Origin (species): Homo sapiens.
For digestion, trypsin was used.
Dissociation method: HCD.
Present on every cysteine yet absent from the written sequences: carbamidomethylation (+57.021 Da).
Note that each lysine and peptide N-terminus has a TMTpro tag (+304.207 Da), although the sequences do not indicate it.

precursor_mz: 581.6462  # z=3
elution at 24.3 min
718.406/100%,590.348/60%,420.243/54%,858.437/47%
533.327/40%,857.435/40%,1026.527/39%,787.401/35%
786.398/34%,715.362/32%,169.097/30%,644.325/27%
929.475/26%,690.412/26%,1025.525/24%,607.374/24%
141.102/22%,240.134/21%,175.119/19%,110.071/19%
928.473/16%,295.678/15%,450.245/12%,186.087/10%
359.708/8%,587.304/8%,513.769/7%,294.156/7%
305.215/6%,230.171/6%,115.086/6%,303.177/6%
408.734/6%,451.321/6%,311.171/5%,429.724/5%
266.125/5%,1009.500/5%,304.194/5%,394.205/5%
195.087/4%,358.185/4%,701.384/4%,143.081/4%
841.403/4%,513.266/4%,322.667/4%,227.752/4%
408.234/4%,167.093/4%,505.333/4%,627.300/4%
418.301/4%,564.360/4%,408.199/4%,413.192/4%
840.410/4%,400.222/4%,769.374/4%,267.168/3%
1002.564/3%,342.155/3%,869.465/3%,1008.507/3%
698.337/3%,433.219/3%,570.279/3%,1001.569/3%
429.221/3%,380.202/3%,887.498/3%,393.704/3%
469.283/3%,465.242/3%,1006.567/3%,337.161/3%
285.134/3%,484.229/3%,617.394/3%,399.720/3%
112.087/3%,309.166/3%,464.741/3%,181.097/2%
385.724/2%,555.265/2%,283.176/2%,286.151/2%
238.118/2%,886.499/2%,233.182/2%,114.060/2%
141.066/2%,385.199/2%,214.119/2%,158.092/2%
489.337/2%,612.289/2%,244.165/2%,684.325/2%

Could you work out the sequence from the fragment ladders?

The precursor is at m/z 581.6462, its charge is 3+, and its neutral mass is 1741.917 Da.

Beginning at water plus a proton (19.018), read the y ions from the C-terminus:
y1 175.119: +156.101 = R
y2 303.177: +128.058 = Q
y3 450.245: +147.068 = F
y4 587.304: +137.059 = H
y5 644.325: +57.021 = G
y6 715.362: +71.037 = A
y7 786.398: +71.036 = A
y8 857.435: +71.037 = A
y9 928.473: +71.038 = A
y10 1025.525: +97.052 = P
The whole peptide (MH+) lies 717.40 above the last y ion, matching residues left unassigned

b series, N-terminal end first, starting from the mass of a proton (1.007):
b1 420.243: +419.236 = D with the terminal +304.21
b2 533.327: +113.084 = L/I
b3 590.348: +57.021 = G
b4 718.406: +128.058 = Q
b6 886.499: +168.093 = a gap consistent with A + P

Peptide: DLGQPAAAAGHFQR | calculated mass: 1741.918 Da. Caveat: nothing in these steps tells L from I.

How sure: high, 99%
Ion assignments: 110.07 is immonium H; 112.09 is immonium R-NH3; 115.09 is int. AA-CO; 141.10 is int. PA-CO; 143.08 is int. AA; 158.09 is y1-NH3; 167.09 is int. GH-CO; 169.10 is int. PA; 175.12 is y1; 186.09 is int. GQ; 195.09 is int. GH; 214.12 is int. AAA; 240.13 is int. PAA; 266.13 is int. AGH; 285.13 is int. HF; 286.15 is y2-NH3; 294.16 is y4^2; 303.18 is y2; 305.22 is intact tag; 311.17 is int. PAAA; 322.67 is y5^2; 337.16 is int. AAGH; 342.16 is int. GHF; 358.19 is y6^2; 385.20 is y11^3; 393.70 is y7^2; 413.19 is int. HFQ; 420.24 is b1; 429.22 is y8^2; 433.22 is y3-NH3; 450.25 is y3; 464.74 is y9^2; 465.24 is y9^2 iso1; 505.33 is a2; 513.27 is y10^2; 533.33 is b2; 570.28 is y4-NH3; 587.30 is y4; 590.35 is b3; 627.30 is y5-NH3; 644.33 is y5; 690.41 is a4; 698.34 is y6-NH3; 701.38 is b4-NH3; 715.36 is y6; 718.41 is b4; 769.37 is y7-NH3; 786.40 is y7; 787.40 is y7 iso1; 840.41 is y8-NH3; 857.44 is y8; 869.47 is b6-NH3; 886.50 is b6; 928.47 is y9; 1008.51 is y10-NH3; 1025.53 is y10